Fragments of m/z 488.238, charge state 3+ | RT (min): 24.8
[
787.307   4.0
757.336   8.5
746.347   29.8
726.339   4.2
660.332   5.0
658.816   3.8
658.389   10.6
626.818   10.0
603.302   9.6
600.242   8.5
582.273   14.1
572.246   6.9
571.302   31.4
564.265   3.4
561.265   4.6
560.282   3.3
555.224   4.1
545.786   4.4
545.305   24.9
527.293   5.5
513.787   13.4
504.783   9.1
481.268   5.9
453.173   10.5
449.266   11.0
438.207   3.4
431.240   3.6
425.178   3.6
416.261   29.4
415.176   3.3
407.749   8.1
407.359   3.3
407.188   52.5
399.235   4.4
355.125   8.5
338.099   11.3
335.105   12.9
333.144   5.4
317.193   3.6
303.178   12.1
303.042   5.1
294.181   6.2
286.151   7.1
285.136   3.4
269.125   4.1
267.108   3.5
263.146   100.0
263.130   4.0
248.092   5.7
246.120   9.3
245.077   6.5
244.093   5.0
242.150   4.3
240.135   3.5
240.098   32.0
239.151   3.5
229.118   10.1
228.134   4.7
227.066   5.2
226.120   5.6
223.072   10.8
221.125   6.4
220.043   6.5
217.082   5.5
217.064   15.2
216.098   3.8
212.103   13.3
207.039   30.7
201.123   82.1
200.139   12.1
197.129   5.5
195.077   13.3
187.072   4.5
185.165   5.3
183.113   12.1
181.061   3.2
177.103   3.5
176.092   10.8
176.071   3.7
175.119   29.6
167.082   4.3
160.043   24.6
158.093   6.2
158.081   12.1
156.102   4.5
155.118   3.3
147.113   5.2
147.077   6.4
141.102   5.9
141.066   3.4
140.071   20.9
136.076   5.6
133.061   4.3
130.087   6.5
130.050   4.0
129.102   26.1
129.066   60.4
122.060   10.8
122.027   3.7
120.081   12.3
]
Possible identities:
1. EQDEM[Oxidation]RLELQR | confident
PTMs: oxidation on M5
Molecular formula: C58H99N19O23S
Theoretical neutral mass: 1461.6882 Da
Share of listed intensity explained: 23%
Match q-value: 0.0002
Protein match: Somatostatin (SST, P61278)
Protein positions: 78-88
Taxon: Homo sapiens
Observed mass: 1461.692 Da
Residues the ladder does not order: E1-Q2
Ion assignments:
mz,ion
175.119,y1 +R
303.178,y2 +Q
416.261,y3 +L
545.305,y4 +E
658.389,y5 +L
407.749,y6 2+ +R
481.268,y7 2+ +M[Oxidation]
545.786,y8 2+ +E
603.302,y9 2+ +D
158.093,y1-NH3
286.151,y2-NH3
399.235,y3-NH3
527.293,y4-H2O
449.266,y7-CH4SO 2+
513.787,y8-CH4SO 2+
571.302,y9-CH4SO 2+
658.816,y10-NH3 2+
240.098,b2-H2O
355.125,b3-H2O
787.307,b6-H2O

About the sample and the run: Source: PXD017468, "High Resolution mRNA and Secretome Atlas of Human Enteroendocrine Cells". Taxonomy: Homo sapiens. Conditioned medium collected 24 h after 10 µM forskolin stimulation; 10 kDa filtrate peptides desalted by C18 and SCX STAGE tips; nano-LC on Poroshell C18 (95 min gradient), Orbitrap HF-X, data-dependent top-15 HCD. Experimental condition: material: organoid conditioned medium; treatment: forskolin; dose: 10 µM; time: 24 h secretion after 5 days differentiation; extract: 10 kDa filtrate, endogenous peptides. Digestion of the proteins employed trypsin. Fragmentation technique: HCD.